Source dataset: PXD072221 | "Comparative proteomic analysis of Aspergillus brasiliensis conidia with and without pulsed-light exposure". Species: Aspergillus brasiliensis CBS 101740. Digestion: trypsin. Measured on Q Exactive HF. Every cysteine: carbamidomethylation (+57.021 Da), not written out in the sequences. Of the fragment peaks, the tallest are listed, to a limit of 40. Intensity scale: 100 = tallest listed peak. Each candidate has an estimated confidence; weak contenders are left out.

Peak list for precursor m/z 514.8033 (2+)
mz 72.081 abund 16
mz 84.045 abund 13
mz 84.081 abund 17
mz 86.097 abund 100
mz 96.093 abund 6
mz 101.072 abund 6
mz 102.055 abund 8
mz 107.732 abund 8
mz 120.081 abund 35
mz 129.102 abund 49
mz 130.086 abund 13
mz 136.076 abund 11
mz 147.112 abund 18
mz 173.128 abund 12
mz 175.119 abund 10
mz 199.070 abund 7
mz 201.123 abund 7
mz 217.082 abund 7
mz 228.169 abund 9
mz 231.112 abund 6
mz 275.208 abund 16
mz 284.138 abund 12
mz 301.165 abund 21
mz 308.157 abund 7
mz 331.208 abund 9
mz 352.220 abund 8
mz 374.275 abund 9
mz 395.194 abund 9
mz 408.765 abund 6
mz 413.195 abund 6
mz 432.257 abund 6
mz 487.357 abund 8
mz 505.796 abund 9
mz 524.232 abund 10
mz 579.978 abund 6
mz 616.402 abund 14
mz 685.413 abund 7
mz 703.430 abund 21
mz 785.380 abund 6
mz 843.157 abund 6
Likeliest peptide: [-17.0265]-QTLSEIVKK (prob. 99%)
Molecular formula: C46H81N11O15
Theoretical neutral mass: 1027.5914 Da
Protein: Peptidase M24 domain-containing protein (ASPBRDRAFT_210969, A0A1L9U6A5)
Neutral mass: 1027.592 Da
Peak annotations:
m/z 72.081: V immonium
m/z 84.045: a1+
m/z 84.081: K-NH3 immonium
m/z 86.097: L/I immonium
m/z 101.072: Q immonium
m/z 102.055: E immonium
m/z 129.102: y1-H2O+
m/z 130.086: y1-NH3+
m/z 147.112: y1+
m/z 173.128: internal-LS-CO
m/z 199.070: internal-SE-H2O
m/z 201.123: internal-LS
m/z 217.082: internal-SE
m/z 228.169: internal-VK
m/z 275.208: y2+
m/z 308.157: b3-H2O+
m/z 352.220: y6++
m/z 374.275: y3+
m/z 395.194: b4-H2O+
m/z 408.765: y7++
m/z 487.357: y4+
m/z 505.796: prec-H2O++
m/z 524.232: b5-H2O+
m/z 616.402: y5+
m/z 685.413: y6-H2O+
m/z 703.430: y6+